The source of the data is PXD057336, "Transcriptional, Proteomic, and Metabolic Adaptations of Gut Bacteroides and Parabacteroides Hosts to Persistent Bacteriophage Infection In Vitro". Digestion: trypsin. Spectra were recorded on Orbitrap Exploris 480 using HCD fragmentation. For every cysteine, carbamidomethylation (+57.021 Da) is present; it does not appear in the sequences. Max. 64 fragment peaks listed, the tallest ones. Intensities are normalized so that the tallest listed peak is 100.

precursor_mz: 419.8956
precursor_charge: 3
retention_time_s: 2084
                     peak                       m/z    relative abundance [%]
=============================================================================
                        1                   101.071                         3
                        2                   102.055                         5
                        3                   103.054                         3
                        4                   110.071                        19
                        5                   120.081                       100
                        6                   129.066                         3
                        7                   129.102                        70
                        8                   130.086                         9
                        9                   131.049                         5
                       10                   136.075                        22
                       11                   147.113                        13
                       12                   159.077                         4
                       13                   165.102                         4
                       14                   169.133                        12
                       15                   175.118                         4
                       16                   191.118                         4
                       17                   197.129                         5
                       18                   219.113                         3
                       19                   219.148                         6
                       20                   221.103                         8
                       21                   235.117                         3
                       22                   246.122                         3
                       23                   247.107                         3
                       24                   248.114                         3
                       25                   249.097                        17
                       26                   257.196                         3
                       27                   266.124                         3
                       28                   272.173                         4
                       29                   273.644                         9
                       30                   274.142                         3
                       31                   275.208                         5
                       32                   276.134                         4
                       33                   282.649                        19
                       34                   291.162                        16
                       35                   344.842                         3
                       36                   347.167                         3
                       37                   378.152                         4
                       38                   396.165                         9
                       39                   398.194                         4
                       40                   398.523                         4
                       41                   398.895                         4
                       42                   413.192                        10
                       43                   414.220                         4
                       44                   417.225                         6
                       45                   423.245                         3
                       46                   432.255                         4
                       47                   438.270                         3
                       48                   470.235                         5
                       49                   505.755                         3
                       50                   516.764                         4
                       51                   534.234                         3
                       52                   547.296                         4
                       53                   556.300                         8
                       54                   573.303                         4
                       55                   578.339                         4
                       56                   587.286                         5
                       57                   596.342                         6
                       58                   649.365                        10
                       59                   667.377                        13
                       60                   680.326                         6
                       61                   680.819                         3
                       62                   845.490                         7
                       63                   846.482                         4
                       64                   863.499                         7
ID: unassigned
Precursor neutral mass: 1256.665 Da